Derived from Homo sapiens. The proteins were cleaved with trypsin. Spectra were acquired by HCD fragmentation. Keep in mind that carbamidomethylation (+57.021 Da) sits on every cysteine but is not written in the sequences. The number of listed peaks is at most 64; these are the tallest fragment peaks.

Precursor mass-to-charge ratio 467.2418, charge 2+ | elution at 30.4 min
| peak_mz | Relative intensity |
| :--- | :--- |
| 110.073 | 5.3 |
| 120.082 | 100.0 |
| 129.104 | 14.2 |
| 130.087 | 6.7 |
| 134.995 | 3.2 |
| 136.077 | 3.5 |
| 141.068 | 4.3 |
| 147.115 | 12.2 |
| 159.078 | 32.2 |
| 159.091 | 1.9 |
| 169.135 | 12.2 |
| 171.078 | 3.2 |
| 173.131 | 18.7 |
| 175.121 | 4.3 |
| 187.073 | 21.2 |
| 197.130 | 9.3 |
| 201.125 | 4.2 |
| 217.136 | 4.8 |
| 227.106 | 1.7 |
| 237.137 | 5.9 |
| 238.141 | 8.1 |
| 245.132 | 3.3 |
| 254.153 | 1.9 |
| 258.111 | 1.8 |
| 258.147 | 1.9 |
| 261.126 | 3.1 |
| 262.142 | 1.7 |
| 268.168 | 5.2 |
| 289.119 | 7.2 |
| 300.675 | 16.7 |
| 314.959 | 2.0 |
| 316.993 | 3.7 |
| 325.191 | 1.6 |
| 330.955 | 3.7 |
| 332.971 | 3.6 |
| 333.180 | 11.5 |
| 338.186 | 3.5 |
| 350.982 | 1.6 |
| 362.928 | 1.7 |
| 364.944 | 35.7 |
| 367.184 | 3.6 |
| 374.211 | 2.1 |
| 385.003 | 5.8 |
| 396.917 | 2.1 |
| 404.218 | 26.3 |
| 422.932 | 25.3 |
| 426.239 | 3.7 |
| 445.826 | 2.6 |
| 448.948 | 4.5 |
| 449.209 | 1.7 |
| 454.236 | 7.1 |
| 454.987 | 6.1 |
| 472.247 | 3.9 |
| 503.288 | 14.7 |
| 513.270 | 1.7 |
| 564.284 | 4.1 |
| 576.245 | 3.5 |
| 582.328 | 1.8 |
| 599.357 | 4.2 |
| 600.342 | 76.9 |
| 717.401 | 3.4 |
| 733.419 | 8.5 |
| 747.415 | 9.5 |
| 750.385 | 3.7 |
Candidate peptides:
  DAFPVAGQ(deam)K, probability 99%
Molecular formula: C42H64N10O14
Error: +9.3 ppm
Peaks accounted for: 120.082: imm. F, 129.104: y1-H2O, 130.087: y1-NH3, 147.115: y1, 159.078: a2, 169.135: int PV-CO, 187.073: b2, 197.130: int PV, 217.136: int FP-CO, 245.132: int FP, 258.111: int AGQ(deam), 258.147: y2-H2O, 268.168: int PVA, 300.675: y6²⁺, 325.191: int PVAG, 333.180: y3, 374.211: y7²⁺, 404.218: y4, 454.236: int PVAGQ(deam), 503.288: y5, 600.342: y6, 747.415: y7